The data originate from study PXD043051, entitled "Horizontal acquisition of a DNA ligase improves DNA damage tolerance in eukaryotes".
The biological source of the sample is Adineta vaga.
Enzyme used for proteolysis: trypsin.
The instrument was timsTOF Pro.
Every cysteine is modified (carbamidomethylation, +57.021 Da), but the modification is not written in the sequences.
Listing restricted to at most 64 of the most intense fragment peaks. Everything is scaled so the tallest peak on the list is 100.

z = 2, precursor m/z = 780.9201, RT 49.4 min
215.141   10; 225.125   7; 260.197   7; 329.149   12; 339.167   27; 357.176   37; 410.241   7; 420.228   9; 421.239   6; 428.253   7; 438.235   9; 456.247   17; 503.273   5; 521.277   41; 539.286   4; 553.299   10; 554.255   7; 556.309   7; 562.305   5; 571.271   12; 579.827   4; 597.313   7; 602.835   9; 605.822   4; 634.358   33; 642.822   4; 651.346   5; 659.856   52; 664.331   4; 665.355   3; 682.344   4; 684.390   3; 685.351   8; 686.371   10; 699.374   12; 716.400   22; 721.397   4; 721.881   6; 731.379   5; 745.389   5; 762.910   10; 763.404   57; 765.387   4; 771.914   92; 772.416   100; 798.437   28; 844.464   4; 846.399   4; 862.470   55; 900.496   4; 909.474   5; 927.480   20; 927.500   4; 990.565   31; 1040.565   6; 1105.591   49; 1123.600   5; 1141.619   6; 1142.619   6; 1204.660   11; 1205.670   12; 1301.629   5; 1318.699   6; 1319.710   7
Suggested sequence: ELNVDKVEITCLK (prob. 0.50); ELNVDKVEITCIK (prob. 0.50)
Mass alone cannot separate the I and L versions.
Interpreted peaks (best match): 260.197: y2, 420.228: y3, 521.277: y4, 634.358: y5, 763.404: y6, 862.470: y7, 990.565: y8, 1105.591: y9, 553.299: y9 2+, 1204.660: y10, 602.835: y10 2+, 1318.699: y11, 659.856: y11 2+, 716.400: y12 2+, 357.176: b3, 456.247: b4, 571.271: b5, 699.374: b6, 798.437: b7, 927.480: b8, 1040.565: b9, 1141.619: b10, 1301.629: b11, 503.273: y4-H2O, 745.389: y6-H2O, 844.464: y7-H2O, 651.346: y11-NH3 2+, 225.125: b2-H2O, 339.167: b3-H2O, 438.235: b4-H2O, 554.255: b5-NH3, 682.344: b6-NH3, 909.474: b8-H2O, 1123.600: b10-H2O, 562.305: b10-H2O 2+, 215.141: a2, 428.253: a4, 771.914: precursor-H2O 2+, 772.416: precursor-NH3 2+, 329.149: int(NVD), 1142.619: b10 isotope, 1205.670: y10 isotope, 1319.710: y11 isotope